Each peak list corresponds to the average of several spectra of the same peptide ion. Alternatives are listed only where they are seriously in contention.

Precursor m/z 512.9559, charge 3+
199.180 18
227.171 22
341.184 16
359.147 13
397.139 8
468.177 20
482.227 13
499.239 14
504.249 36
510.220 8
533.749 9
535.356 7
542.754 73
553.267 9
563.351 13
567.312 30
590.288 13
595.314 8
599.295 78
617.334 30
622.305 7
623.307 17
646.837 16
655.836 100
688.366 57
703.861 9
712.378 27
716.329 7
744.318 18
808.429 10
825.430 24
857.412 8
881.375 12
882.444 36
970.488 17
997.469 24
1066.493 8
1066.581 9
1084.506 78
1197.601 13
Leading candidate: LLLISDGHAIYHGK
Posterior probability: 0.99
Modifications: none | Elemental formula: C71H113N19O19 | Monoisotopic mass: 1535.8460 Da | Explained intensity: 74% | Order taken from the database: H12-K14
Peak identities: 199.180 -> a2, 227.171 -> b2, 341.184 -> y3, 397.139 -> int SDGH, 499.239 -> y9²⁺, 504.249 -> y4, 533.749 -> y10-H2O²⁺, 542.754 -> y10²⁺, 590.288 -> y11-H2O²⁺, 599.295 -> y11²⁺, 617.334 -> y5, 646.837 -> y12-H2O²⁺, 655.836 -> y12²⁺, 688.366 -> y6, 703.861 -> y13-NH3²⁺, 712.378 -> y13²⁺, 825.430 -> y7, 882.444 -> y8, 997.469 -> y9, 1066.493 -> y10-H2O, 1084.506 -> y10

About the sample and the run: The sample comes from Zea mays. Peptide fragmentation: CID.